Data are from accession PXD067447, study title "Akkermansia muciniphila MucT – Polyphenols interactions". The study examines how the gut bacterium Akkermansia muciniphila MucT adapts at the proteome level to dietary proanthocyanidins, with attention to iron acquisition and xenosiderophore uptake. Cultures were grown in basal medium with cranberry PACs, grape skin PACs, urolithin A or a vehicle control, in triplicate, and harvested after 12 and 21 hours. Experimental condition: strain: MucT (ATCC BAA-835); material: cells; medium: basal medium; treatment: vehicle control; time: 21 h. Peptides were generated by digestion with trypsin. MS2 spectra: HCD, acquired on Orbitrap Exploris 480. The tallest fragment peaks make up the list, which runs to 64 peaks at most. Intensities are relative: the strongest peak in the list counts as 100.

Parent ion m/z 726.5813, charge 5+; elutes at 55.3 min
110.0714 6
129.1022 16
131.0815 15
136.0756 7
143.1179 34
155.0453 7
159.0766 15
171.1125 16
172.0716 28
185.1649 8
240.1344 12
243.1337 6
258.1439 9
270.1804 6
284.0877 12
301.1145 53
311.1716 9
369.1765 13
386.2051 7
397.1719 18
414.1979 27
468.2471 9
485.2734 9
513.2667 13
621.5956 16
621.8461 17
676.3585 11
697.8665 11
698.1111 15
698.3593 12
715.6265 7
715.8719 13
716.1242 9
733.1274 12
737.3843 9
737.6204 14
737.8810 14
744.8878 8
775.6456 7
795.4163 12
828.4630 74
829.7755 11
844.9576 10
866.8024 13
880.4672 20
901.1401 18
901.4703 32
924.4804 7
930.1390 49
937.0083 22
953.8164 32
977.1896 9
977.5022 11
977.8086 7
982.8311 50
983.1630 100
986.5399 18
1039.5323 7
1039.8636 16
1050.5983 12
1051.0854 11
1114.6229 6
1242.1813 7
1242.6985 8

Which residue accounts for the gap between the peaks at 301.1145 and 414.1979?
Measured gap 113.0834 versus residue mass 113.0841: a match to leucine or isoleucine (L/I).

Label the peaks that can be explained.
110.0714	imm. H
131.0815	SA-CO internal
143.1179	GL-CO internal
155.0453	b2-NH3
159.0766	SA internal
171.1125	GL internal
172.0716	b2
240.1344	GLS-H2O internal
243.1337	EL internal
258.1439	GLS internal
270.1804	LVG internal
284.0877	b3-NH3
301.1145	b3
386.2051	a4
397.1719	b4-NH3
414.1979	b4
485.2734	a5
513.2667	b5
676.3585	y11 2+
744.8878	y12 2+
795.4163	y13 2+
828.4630	y22 3+
844.9576	y14 2+
866.8024	y23 3+
880.4672	y15 2+
901.1401	y24 3+
901.4703	y24 3+ isotope
930.1390	y25 3+
937.0083	y16 2+
953.8164	y26 3+
982.8311	y27 3+
983.1630	y27 3+ isotope
986.5399	y17 2+
1039.5323	y29 3+
1039.8636	y29 3+ isotope
1050.5983	y18 2+
1114.6229	y19 2+
1242.1813	y22 2+

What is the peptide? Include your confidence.
GNELVGLSASCDPSAQKVLAVTHTMISRFLEQAR, probability 0.99

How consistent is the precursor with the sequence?
Against the calculated m/z of 726.5773, the error is +5.5 ppm.

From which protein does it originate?
Trypsin-like protein serine protease typically periplasmic contain C-terminal PDZ domain-like protein (Amuc_0670, B2UPX2), residues 220 to 253.

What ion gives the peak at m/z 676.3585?
That's y11 2+ at m/z 676.3585, in other words the last 11 residues (TMISRFLEQAR), charge 2+.